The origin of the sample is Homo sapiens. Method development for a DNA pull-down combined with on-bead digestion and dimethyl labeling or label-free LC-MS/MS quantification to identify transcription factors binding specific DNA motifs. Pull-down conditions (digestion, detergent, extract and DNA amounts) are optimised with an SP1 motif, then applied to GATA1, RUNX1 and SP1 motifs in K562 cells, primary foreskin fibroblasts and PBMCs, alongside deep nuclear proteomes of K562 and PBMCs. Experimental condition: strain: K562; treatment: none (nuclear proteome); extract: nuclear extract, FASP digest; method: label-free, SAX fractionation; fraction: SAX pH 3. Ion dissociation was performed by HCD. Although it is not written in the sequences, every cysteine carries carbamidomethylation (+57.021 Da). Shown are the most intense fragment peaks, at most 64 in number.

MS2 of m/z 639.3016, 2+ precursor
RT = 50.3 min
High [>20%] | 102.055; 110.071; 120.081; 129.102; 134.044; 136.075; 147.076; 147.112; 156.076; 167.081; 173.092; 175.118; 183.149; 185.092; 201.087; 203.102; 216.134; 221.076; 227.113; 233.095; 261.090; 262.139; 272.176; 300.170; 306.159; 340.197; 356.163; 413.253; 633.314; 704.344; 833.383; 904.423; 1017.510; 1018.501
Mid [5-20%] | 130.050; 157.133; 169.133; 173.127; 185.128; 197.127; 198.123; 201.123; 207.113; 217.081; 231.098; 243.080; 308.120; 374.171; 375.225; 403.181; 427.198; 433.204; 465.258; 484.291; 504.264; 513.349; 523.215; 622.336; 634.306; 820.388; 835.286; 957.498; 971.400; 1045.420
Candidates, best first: {"EMIAEAEELDK": 0.99}
PTMs: none | Molecular formula: C53H88N12O22S | Calculated monoisotopic mass: 1276.5857 Da | Error: +2.3 ppm | Source protein: Zinc finger MYM-type protein 3 (ZMYM3, Q14202) | Location: 937-947 | Order taken from the database: E1-M2
Fragment annotation:
904.423 y8
129.102 y1-H2O
261.090 b2
233.095 a2
704.344 y6
833.383 y7
356.163 b3-H2O
633.314 y5
147.112 y1
1017.510 y9
102.055 a1
262.139 y2
243.080 b2-H2O
504.264 y4
375.225 y3
427.198 b4-H2O
374.171 b3